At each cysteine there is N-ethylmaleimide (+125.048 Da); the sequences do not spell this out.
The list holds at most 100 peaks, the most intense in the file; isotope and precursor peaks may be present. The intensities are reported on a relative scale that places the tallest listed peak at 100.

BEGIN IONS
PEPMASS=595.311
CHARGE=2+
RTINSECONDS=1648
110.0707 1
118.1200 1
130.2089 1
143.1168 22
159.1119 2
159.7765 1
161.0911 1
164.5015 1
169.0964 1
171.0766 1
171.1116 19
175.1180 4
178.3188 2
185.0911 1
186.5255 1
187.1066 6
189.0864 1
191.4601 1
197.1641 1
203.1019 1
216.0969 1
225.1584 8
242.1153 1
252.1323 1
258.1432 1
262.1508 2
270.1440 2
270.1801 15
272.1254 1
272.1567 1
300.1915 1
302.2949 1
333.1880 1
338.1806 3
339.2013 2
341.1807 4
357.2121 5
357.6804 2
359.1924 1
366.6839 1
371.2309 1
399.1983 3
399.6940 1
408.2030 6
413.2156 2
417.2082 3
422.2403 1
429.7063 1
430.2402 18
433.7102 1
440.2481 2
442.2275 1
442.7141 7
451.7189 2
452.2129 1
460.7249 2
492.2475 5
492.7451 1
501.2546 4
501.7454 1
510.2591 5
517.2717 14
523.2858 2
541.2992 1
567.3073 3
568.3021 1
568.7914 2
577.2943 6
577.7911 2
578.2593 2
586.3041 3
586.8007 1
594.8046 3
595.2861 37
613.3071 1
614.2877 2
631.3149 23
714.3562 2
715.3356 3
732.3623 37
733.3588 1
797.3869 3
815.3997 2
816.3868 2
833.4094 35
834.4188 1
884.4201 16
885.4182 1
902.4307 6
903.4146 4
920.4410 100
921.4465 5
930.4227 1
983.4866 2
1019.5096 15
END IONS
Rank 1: GLVSTTNSPASR 99%
Modifications: none
Elemental formula: C48H84N16O19
Bonds covered: 10 of 11
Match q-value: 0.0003
Precursor neutral mass: 1188.607 Da
Labelled peaks: 143.1168 [a2+], 159.1119 [int VS-CO], 161.0911 [int ST-CO], 169.0964 [int PA], 171.0766 [int ST-H2O], 171.1116 [b2+], 175.1180 [y1+], 185.0911 [int SP], 187.1066 [int VS], 189.0864 [int ST], 203.1019 [int TT], 216.0969 [int TN], 262.1508 [y2+], 270.1801 [b3+], 300.1915 [int LVS], 333.1880 [y3+], 339.2013 [b4-H2O+], 357.2121 [b4+], 357.6804 [y7-H2O++], 366.6839 [y7++], 408.2030 [y8-H2O++], 413.2156 [y4-NH3+], 417.2082 [y8++], 430.2402 [y4+], 440.2481 [b5-H2O+], 451.7189 [y9-H2O++], 452.2129 [y9-NH3++], 460.7249 [y9++], 501.2546 [y10-H2O++], 501.7454 [y10-NH3++], 510.2591 [y10++], 517.2717 [y5+], 541.2992 [b6-H2O+], 586.3041 [prec-H2O++], 586.8007 [prec-H2O++ isotope], 613.3071 [y6-H2O+], 614.2877 [y6-NH3+], 631.3149 [y6+], 714.3562 [y7-H2O+], 715.3356 [y7-NH3+], 732.3623 [y7+], 733.3588 [y7+ isotope], 815.3997 [y8-H2O+], 816.3868 [y8-NH3+], 833.4094 [y8+], 834.4188 [y8+ isotope], 902.4307 [y9-H2O+], 903.4146 [y9-NH3+], 920.4410 [y9+], 921.4465 [y9+ isotope], 1019.5096 [y10+]

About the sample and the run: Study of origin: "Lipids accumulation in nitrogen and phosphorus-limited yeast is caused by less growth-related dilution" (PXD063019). Organisms in this study: Yarrowia lipolytica and Rhodotorula toruloides. Sample details: strain: IFO0880; material: cells; method: label-free data-dependent acquisition, Orbitrap Fusion Lumos. Protein digestion was performed with trypsin. Fragmentation by HCD.